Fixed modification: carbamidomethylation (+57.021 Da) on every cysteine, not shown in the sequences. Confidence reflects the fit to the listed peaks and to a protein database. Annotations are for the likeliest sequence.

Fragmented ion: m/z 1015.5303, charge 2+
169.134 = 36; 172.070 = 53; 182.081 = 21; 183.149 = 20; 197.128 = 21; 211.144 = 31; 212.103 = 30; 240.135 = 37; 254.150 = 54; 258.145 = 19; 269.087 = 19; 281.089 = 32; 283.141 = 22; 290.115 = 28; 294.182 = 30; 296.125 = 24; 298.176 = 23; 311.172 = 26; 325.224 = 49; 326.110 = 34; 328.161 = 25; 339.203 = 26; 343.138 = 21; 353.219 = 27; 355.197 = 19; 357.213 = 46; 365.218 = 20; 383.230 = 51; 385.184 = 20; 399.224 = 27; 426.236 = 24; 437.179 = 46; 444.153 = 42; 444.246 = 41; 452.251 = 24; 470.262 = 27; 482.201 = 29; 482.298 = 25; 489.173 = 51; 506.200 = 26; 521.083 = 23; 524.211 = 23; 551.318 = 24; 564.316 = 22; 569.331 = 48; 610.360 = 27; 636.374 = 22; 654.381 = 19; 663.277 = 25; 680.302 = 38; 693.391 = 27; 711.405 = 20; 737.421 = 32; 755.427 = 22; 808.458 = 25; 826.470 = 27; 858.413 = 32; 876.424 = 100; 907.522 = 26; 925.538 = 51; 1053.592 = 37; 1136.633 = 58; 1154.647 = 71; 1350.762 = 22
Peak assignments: y1 (182.081), y2 (296.125), y5 (524.211), y7 (680.302), y9 (876.424), b2 (258.145), b3 (357.213), b4 (444.246), b6 (654.381), b7 (755.427), b8 (826.470), b9 (925.538), b11 (1053.592), b12 (1154.647), b14 (1350.762), y7-NH3 (663.277), b2-H2O (240.135), b3-H2O (339.203), b4-H2O (426.236), b6-H2O (636.374), b7-H2O (737.421), b8-H2O (808.458), b9-H2O (907.522), b12-H2O (1136.633), internal PV-CO (169.134), internal GN (172.070), internal PI-CO (183.149), internal PV (197.128), internal PI (211.144), internal PVG (254.150), internal SPI (298.176), internal GVGN (328.161), internal GNGN (343.138), internal PVGV (353.219), internal TPVG (355.197), internal PITA (383.230), internal SPIT (399.224), internal PITAV (482.298)
Peptide: EKVSPITAVGATPVGVGNGNY, probability 0.99
Modifications: none | Elemental formula: C89H144N24O30 | Theoretical neutral mass: 2029.0480 Da | Share of listed intensity explained: 62% | Bonds covered: 13 of 20 | Precursor neutral mass: 2029.046 Da

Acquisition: Sample species: Caenorhabditis elegans. The sample: strain: syp-4::ha(ie29); gfp::cosa-1(meIs8); genotype: HA-tagged SYP-4, GFP-tagged COSA-1; material: meiotic nuclei from germline; time: young adult (48 hours after L1); medium: peptone-enriched nematode growth medium with E. coli OP50; treatment: bait: anti-HA antibody (SYP-4::HA); extract: anti-HA immunoprecipitation, in-gel digestion. Proteins were subjected to digestion with chymotrypsin.